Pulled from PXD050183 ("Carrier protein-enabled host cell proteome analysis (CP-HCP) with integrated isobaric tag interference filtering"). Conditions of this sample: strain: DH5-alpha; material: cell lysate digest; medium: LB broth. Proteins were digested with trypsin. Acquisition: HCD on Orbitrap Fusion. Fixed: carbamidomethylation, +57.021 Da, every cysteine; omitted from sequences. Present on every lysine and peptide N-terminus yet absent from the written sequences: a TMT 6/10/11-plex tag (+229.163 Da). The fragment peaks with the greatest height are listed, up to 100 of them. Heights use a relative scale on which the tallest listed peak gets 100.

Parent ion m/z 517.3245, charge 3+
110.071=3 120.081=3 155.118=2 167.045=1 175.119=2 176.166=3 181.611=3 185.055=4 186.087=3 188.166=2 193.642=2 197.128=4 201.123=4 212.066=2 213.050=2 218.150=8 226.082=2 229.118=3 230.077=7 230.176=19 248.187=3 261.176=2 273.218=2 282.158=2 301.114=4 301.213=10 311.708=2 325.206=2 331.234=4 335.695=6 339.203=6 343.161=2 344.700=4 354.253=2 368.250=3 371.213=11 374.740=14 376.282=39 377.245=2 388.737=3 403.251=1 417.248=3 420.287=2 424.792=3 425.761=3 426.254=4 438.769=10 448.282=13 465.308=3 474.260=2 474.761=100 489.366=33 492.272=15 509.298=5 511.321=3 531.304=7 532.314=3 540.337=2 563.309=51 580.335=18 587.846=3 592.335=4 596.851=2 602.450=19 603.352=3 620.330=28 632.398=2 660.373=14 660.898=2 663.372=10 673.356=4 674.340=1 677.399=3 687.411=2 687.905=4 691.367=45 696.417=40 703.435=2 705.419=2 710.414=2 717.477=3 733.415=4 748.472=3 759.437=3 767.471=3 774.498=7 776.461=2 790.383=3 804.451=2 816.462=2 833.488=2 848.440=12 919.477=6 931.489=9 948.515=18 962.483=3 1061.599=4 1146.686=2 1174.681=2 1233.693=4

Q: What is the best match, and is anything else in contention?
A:
- RYAGVGDIIK - 99%

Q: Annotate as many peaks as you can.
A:
y1 +K 376.282
y2 +I 489.366
y3 +I 602.450
y4 +D 717.477
y5 +G 774.498
b1++ +R 193.642
b4 +YAG 677.399
b4++ 339.203
b5 +V 776.461
b5++ 388.737
b6 +G 833.488
b6++ 417.248
b7 +D 948.515
b7++ 474.761
b8 +I 1061.599
b8++ 531.304
b9 +I 1174.681
b9++ 587.846
y9-H2O 1146.686
b2-NH3 532.314
b3-NH3 603.352
b4-NH3 660.373
b5-NH3 759.437
b6-NH3 816.462
b7-NH3 931.489
a5 748.472
parent-H2O+++ 511.321